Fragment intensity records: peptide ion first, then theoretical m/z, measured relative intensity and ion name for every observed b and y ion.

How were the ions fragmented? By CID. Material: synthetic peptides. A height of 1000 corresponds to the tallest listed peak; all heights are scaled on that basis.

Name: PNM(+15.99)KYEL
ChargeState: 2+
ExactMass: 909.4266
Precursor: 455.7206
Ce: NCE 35
x: [813.381,779.339,699.338,650.297,552.303,487.233,424.208,407.194,390.173,359.138,325.652,276.655,261.145,244.120,212.103,132.102]
height: [130,90,110,60,40,60,1000,40,470,70,40,20,20,20,80,20]
annotation: ["y6","b6","y5","b5","y4","b4","y3","y6(2+)","b6(2+)","b3","b5(2+)","y4(2+)","y2","b4(2+)","b2","y1"]

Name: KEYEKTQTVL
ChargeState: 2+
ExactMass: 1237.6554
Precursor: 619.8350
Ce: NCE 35
x: [1110.568,1107.568,1008.500,981.525,907.452,818.462,779.393,689.419,678.346,561.324,554.288,550.251,504.753,491.266,460.277,454.230,421.208,390.200,332.218,258.145,231.170]
height: [492,15,138,446,292,138,138,185,292,62,1000,385,246,31,31,138,200,15,15,123,62]
annotation: ["y9","b9","b8","y8","b7","y7","b6","y6","b5","y5","b9(2+)","b4","b8(2+)","y8(2+)","y4","b7(2+)","b3","b6(2+)","y3","b2","y2"]

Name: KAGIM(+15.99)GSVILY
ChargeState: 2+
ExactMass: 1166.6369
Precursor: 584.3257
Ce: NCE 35
x: [986.570,873.486,798.407,760.402,661.334,651.371,574.302,517.280,507.318,493.789,437.247,408.249,370.245,295.165,182.081]
height: [660,1000,20,170,20,20,30,60,20,980,160,70,80,480,180]
annotation: ["b10","b9","y7","b8","b7","y6","b6","b5","y4","b10(2+)","b9(2+)","y3","b4","y2","y1"]

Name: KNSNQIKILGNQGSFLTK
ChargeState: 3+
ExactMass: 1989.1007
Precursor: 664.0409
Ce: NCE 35
x: [1305.753,1177.658,1064.573,1039.626,951.489,931.510,926.542,922.505,894.468,874.489,871.981,830.973,815.439,813.458,780.425,773.951,741.905,709.922,685.363,653.380,652.366,605.849,595.345,589.332,572.279,548.827,532.790,520.317,508.313,463.775,444.220,361.245,330.177,248.160,243.145]
height: [30,80,250,20,490,1000,40,220,120,240,110,60,90,120,100,30,20,60,180,120,410,30,30,40,40,40,20,110,30,130,20,20,10,50,20]
annotation: ["y12","y11","y10","b9","y9","y17(2+)","b8","b17(2+)","y8","y16(2+)","b16(2+)","y15(2+)","b15(2+)","b7","y7","y14(2+)","b14(2+)","y13(2+)","b6","y12(2+)","y6","b11(2+)","y5","y11(2+)","b5","b10(2+)","y10(2+)","b9(2+)","y4","b8(2+)","b4","y3","b3","y2","b2"]

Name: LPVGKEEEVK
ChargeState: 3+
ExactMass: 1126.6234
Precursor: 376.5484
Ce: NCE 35
x: [818.425,507.777,459.251,441.732,409.716,246.181,211.144]
height: [10,1000,460,50,70,70,40]
annotation: ["y7","y9(2+)","y8(2+)","b8(2+)","y7(2+)","y2","b2"]

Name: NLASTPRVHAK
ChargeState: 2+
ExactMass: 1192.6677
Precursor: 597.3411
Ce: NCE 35
x: [1079.632,1047.569,976.532,966.548,895.511,839.473,808.479,740.405,707.431,610.378,584.304,540.320,524.288,488.770,487.251,483.778,454.277,448.259,404.743,386.203,370.706,355.209,354.219,299.171,228.134,218.150]
height: [10,280,440,1000,950,160,370,70,830,30,20,430,520,340,40,910,70,180,20,80,20,110,30,310,520,120]
annotation: ["y10","b10","b9","y9","y8","b8","y7","b7","y6","y5","b6","y10(2+)","b10(2+)","b9(2+)","b5","y9(2+)","y4","y8(2+)","y7(2+)","b4","b7(2+)","y3","y6(2+)","b3","b2","y2"]

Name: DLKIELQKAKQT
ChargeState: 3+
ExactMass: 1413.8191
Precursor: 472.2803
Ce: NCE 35
x: [840.483,712.424,703.410,650.403,648.388,599.340,593.861,584.358,575.351,529.814,520.311,484.792,447.256,420.745,408.751,376.219,357.213,248.124,229.118]
height: [71,107,36,36,357,286,1000,893,321,714,143,36,214,107,357,36,36,71,107]
annotation: ["b7","b6","y6","y11(2+)","b11(2+)","b5","y10(2+)","b10(2+)","y5","y9(2+)","b9(2+)","b8(2+)","y4","b7(2+)","y7(2+)","y3","b3","y2","b2"]

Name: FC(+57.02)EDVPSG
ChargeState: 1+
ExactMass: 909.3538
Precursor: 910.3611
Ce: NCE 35
x: [835.329,748.297,651.244,552.176,437.149,308.106]
height: [30,20,1000,70,30,20]
annotation: ["b7","b6","b5","b4","b3","b2"]

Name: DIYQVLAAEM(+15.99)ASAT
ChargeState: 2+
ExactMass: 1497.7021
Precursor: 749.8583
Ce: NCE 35
x: [1308.614,1221.582,1150.545,1107.535,1003.509,979.477,880.408,874.467,803.430,767.324,732.393,696.287,625.250,619.309,520.240,496.207,392.182,349.172]
height: [117,117,83,50,217,100,317,500,683,333,1000,467,400,433,83,67,50,17]
annotation: ["b12","b11","b10","y11","b9","y10","y9","b8","b7","y8","b6","y7","y6","b5","b4","y5","b3","y4"]

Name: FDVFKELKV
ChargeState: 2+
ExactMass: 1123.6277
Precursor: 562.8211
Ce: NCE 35
x: [1007.556,977.567,879.461,862.540,766.377,763.471,637.334,616.403,509.239,504.282,489.287,488.308,440.234,431.773,382.239,362.171,359.265,263.103,246.181]
height: [67,200,733,450,600,750,83,333,100,417,450,133,33,1000,83,333,417,617,217]
annotation: ["b8","y8","b7","y7","b6","y6","b5","y5","b4","b8(2+)","y8(2+)","y4","b7(2+)","y7(2+)","y6(2+)","b3","y3","b2","y2"]

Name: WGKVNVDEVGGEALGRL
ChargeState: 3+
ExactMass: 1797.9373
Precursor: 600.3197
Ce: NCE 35
x: [1084.542,1027.521,928.452,871.500,834.429,806.936,799.410,778.426,772.431,756.378,727.867,715.410,714.378,684.383,671.325,664.844,658.388,635.807,585.314,571.285,558.288,542.775,529.346,514.264,500.775,471.271,464.730,458.309,436.253,400.208,386.719,372.203,358.208,345.224,342.695,329.698,288.203,244.108,186.605]
height: [32,48,145,48,1000,48,81,177,581,194,452,242,81,81,290,32,113,258,129,129,32,242,387,226,194,48,129,306,81,65,32,48,48,419,48,16,32,32,16]
annotation: ["b10","b9","b8","y9","b16(2+)","y16(2+)","b7","y15(2+)","y8","b15(2+)","b14(2+)","y7","y14(2+)","b6","b13(2+)","y13(2+)","y6","b12(2+)","b5","b11(2+)","y11(2+)","b10(2+)","y5","b9(2+)","y10(2+)","b4","b8(2+)","y4","y9(2+)","b7(2+)","y8(2+)","b3","y7(2+)","y3","b6(2+)","y6(2+)","y2","b2","b3(2+)"]

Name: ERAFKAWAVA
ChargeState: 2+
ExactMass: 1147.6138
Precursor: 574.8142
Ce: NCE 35
x: [960.505,889.468,863.477,792.440,703.389,645.372,632.352,530.290,517.277,510.293,504.257,480.756,446.240,445.238,432.242,396.724,357.188,352.198,323.190,316.679,286.151,260.160,189.123]
height: [90,120,30,20,220,30,230,1000,620,350,240,310,50,240,30,20,70,20,10,10,60,10,20]
annotation: ["b8","b7","y8","y7","b6","y6","b5","b9(2+)","y5","y9(2+)","b4","b8(2+)","y4","b7(2+)","y8(2+)","y7(2+)","b3","b6(2+)","y6(2+)","b5(2+)","b2","y3","y2"]

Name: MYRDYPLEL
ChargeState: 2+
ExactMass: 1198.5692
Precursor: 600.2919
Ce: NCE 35
x: [1068.536,939.439,905.473,826.355,729.302,634.345,566.239,534.745,471.281,470.223,453.240,451.212,413.681,261.145]
height: [60,230,30,20,170,20,20,1000,160,60,50,30,20,40]
annotation: ["y8","b7","y7","b6","b5","y5","b4","b8(2+)","y4","b7(2+)","y7(2+)","b3","b6(2+)","y2"]

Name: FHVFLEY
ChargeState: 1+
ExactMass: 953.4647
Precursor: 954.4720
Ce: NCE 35
x: [807.404,773.398,670.345,644.355,571.276,531.271,384.203,285.135]
height: [20,1000,40,450,10,120,240,60]
annotation: ["y6","b6","y5","b5","y4","b4","b3","b2"]